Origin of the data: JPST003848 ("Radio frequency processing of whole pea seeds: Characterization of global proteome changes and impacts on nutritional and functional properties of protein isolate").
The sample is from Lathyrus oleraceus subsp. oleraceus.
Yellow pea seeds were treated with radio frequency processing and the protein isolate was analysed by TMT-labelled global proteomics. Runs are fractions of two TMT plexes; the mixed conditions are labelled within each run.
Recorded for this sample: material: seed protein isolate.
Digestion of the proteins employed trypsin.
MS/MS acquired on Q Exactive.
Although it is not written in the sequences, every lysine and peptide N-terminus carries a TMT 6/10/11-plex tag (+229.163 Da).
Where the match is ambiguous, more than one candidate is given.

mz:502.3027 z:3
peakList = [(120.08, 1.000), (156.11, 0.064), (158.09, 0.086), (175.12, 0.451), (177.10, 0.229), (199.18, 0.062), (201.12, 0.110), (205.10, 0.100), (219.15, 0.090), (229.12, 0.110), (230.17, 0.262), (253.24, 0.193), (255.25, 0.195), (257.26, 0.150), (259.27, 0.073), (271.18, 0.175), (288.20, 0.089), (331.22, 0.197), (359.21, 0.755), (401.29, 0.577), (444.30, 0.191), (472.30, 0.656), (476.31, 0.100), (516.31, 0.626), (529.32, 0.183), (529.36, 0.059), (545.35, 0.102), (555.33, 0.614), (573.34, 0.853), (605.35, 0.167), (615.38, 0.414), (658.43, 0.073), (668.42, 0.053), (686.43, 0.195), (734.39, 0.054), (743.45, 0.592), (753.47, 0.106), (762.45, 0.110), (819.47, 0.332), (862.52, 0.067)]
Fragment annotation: 120.08 -> imm(F) | 158.09 -> y(1)-NH3+ | 175.12 -> y(1)+ | 177.10 -> GF-CO internal | 201.12 -> DL-CO internal | 205.10 -> GF internal | 229.12 -> DL internal | 230.17 -> whole tag | 271.18 -> y(2)-NH3+ | 288.20 -> y(2)+ | 331.22 -> a(1)+ | 359.21 -> b(1)+ | 401.29 -> y(3)+ | 444.30 -> a(2)+ | 472.30 -> b(2)+ | 516.31 -> y(4)+ | 545.35 -> a(3)+ | 555.33 -> b(3)-H2O+ | 573.34 -> b(3)+ | 615.38 -> y(5)+ | 658.43 -> a(4)+ | 668.42 -> b(4)-H2O+ | 686.43 -> b(4)+ | 743.45 -> b(5)+ | 762.45 -> y(6)+ | 819.47 -> y(7)+
Putative peptide: EITLGFVDLLR
Est. probability: 99%
Next best: none found
Formula: C67[13C]4H118N15[15N]O19
Precursor error: -0.1 ppm